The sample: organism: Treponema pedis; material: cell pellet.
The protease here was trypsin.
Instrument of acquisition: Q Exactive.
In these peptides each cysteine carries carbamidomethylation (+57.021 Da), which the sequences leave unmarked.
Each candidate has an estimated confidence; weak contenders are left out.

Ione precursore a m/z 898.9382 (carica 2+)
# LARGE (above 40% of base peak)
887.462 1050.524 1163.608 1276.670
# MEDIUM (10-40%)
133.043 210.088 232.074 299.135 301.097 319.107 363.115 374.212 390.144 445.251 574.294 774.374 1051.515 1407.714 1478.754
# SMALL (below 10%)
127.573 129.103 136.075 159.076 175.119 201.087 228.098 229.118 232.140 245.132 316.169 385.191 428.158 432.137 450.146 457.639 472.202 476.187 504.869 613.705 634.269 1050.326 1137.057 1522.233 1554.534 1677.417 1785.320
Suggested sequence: ASCAMLIYLAEEAAAGR
ID confidence: confident
Not ruled out: n/a
Modifications: only the fixed ones
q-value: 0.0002
Protein: Peptidase M42 family protein (TPE_1889, S6A0T8)
Residues: 208-224
Precursor neutral mass: 1795.862 Da
Marked peaks: 133.043 = imm C(cam), 136.075 = imm Y, 159.076 = b2, 175.119 = y1, 201.087 = internal AE, 232.074 = internal CA, 232.140 = y2, 245.132 = internal ML, 301.097 = b3-H2O, 316.169 = internal AML, 319.107 = b3, 363.115 = internal CAM, 374.212 = y4, 390.144 = b4, 445.251 = y5, 450.146 = internal SCAM, 574.294 = y6, 634.269 = b6, 774.374 = y8, 887.462 = y9, 1050.524 = y10, 1163.608 = y11, 1276.670 = y12, 1407.714 = y13, 1478.754 = y14